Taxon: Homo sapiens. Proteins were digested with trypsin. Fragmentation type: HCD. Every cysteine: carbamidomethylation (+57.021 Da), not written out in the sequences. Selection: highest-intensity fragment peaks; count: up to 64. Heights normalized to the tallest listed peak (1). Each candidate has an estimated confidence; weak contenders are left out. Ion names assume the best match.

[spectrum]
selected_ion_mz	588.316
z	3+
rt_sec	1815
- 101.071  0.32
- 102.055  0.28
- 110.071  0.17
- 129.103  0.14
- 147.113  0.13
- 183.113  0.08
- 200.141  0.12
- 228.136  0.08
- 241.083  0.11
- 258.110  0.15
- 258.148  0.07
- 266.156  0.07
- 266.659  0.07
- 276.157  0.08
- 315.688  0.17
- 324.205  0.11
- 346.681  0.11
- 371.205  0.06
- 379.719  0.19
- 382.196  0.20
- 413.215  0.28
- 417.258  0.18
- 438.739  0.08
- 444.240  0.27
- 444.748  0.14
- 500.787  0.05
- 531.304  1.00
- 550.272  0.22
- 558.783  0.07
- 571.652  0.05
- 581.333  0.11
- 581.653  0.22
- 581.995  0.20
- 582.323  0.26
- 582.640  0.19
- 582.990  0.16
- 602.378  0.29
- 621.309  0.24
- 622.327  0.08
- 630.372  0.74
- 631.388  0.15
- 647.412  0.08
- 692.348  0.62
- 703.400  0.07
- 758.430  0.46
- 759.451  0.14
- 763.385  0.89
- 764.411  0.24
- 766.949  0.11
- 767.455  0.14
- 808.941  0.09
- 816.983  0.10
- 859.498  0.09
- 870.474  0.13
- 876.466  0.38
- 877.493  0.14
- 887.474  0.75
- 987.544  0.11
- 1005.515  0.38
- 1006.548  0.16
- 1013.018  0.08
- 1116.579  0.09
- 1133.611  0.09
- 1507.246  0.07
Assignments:
147.113,y1 +K
276.157,y2 +E
413.215,y3 +H
550.272,y4 +H
621.309,y5 +A
692.348,y6 +A
346.681,y6++
763.385,y7 +A
382.196,y7++
876.466,y8 +L
438.739,y8++
1005.515,y9 +E
417.258,b3 +RFL
531.304,b4 +N
266.156,b4++
630.372,b5 +V
315.688,b5++
758.430,b6 +Q
379.719,b6++
887.474,b7 +E
444.240,b7++
500.787,b8++ +L
129.103,y1-H2O
258.148,y2-H2O
558.783,y10-NH3++
371.205,b6-NH3++
602.378,a5
582.640,parent-NH3+++
200.141,internal LN-CO
228.136,internal LN
258.110,internal QE
101.071,immonium Q
102.055,immonium E
110.071,immonium H
Best candidate: RFLNVQELAAAHHEK - firm, 99%
Molecular formula: C78H123N25O22; Theoretical neutral mass: 1761.9275 Da; Intensity explained: 72%; Bonds covered: 12 of 14; Protein: Spectrin alpha chain, erythrocytic 1 (SPTA1, P02549); Taxon: Homo sapiens